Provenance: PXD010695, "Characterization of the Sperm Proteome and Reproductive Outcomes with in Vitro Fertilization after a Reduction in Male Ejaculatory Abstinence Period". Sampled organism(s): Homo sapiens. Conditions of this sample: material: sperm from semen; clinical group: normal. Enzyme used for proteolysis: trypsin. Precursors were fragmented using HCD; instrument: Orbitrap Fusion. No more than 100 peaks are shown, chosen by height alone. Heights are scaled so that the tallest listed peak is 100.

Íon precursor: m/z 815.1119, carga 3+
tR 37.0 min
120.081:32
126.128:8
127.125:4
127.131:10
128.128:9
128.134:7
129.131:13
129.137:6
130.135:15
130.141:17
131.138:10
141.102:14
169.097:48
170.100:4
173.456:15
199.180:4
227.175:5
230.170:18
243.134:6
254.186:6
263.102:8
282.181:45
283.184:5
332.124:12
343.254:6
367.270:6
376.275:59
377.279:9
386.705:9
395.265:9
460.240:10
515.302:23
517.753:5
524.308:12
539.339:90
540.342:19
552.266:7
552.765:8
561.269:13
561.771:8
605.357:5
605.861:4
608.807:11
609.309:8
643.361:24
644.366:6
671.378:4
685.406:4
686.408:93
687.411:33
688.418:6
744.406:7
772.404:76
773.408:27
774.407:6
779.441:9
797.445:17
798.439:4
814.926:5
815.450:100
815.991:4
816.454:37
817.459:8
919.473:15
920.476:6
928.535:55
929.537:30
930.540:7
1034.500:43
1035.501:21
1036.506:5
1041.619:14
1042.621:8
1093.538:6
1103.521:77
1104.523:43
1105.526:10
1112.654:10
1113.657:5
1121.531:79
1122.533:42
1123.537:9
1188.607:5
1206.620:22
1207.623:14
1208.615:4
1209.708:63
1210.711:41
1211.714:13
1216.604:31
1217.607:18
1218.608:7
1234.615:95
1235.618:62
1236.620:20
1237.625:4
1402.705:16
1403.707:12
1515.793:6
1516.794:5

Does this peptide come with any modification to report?
Yes. Mods: a TMT 6/10/11-plex tag on the N-terminus and a TMT 6/10/11-plex tag on K17.

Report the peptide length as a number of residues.
17 residues.

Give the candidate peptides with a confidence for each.
#1 (tmt)-IGDQEFDSLPALLEFYK(tmt) [99%]

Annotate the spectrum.
376.275 y1
539.339 y2
686.408 y3
928.535 y5
1041.619 y6
1112.654 y7
1209.708 y8
605.357 y8++
343.254 b1
515.302 b3
643.361 b4
772.404 b5
919.473 b6
1034.500 b7
1121.531 b8
1234.615 b9
1402.705 b11
1515.793 b12
797.445 y4-H2O
1103.521 b8-H2O
1216.604 b9-H2O
744.406 a5
1093.538 a8
1206.620 a9
141.102 int. PA-CO
169.097 int. PA
199.180 int. LL-CO
227.175 int. LL
243.134 int. LE
263.102 int. FD
282.181 int. LPA
395.265 int. LPAL
524.308 int. PALLE
671.378 int. PALLEF
120.081 imm F
230.170 whole tag
126.128 reporter ion
127.125 reporter ion
127.131 reporter ion
128.128 reporter ion
128.134 reporter ion
129.131 reporter ion
129.137 reporter ion
130.135 reporter ion
130.141 reporter ion
131.138 reporter ion
170.100 int. PA isotope
283.184 int. LPA isotope
377.279 y1 isotope
540.342 y2 isotope
605.861 y8++ isotope
644.366 b4 isotope
687.411 y3 isotope
688.418 y3 2nd isotope
773.408 b5 isotope
774.407 b5 2nd isotope
920.476 b6 isotope
929.537 y5 isotope
930.540 y5 2nd isotope
1035.501 b7 isotope
1036.506 b7 2nd isotope
1042.621 y6 isotope
1104.523 b8-H2O isotope
1105.526 b8-H2O 2nd isotope
1113.657 y7 isotope
1122.533 b8 isotope
1123.537 b8 2nd isotope
1207.623 a9 isotope
1210.711 y8 isotope
1211.714 y8 2nd isotope
1217.607 b9-H2O isotope
1218.608 b9-H2O 2nd isotope
1235.618 b9 isotope
1236.620 b9 2nd isotope
1237.625 b9 3rd isotope
1403.707 b11 isotope
1516.794 b12 isotope